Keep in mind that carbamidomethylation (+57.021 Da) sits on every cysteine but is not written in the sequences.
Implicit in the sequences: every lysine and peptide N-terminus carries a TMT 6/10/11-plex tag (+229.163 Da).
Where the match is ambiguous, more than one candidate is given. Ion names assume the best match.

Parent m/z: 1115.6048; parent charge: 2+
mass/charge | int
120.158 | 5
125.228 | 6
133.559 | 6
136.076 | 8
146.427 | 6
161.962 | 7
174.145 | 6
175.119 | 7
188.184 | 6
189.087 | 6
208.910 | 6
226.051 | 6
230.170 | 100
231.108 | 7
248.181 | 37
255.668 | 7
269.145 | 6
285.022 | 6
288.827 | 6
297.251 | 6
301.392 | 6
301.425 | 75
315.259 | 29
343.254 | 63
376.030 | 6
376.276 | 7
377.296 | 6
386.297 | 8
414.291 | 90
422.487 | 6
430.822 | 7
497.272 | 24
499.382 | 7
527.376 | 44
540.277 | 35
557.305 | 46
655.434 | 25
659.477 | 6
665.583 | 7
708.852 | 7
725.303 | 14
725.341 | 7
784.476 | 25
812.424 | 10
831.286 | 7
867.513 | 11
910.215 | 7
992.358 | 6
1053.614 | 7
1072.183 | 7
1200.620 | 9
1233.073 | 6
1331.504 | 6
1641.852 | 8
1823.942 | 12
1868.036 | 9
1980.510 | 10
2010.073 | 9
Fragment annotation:
175.119  y1 +R
557.305  y5
812.424  y8 +PSA
1200.620  y12
343.254  b1 +L
414.291  b2 +A
527.376  b3 +I
655.434  b4 +Q
784.476  b5 +E
540.277  y5-NH3
1823.942  y18-CH4SO
867.513  b6-CH4SO
1053.614  b8-CH4SO
315.259  a1
386.297  a2
499.382  a3
189.087  int TS
230.170  intact tag
Proposed sequence: LAIQEM[+15.9949]VSLTSPSAPPTSR [confident]
Modifications: oxidation on M6
Calculated monoisotopic mass: 2229.1878 Da
Bonds covered: 9 of 18
Residues the ladder does not order: M6-V7, S8-S11, P12-A14, P15-S18

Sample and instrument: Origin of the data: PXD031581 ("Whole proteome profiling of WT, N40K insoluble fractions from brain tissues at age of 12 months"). The biological material was derived from Mus musculus. The sample: run type: fraction series; material: hippocampus; time: 12 months of age; extract: RIPA-insoluble fraction (8 M urea, 2% SDS); tmt mix: wild type and N40K transgenic; fraction: 29. Protease used: trypsin. MS/MS on Q Exactive HF, fragmentation by HCD.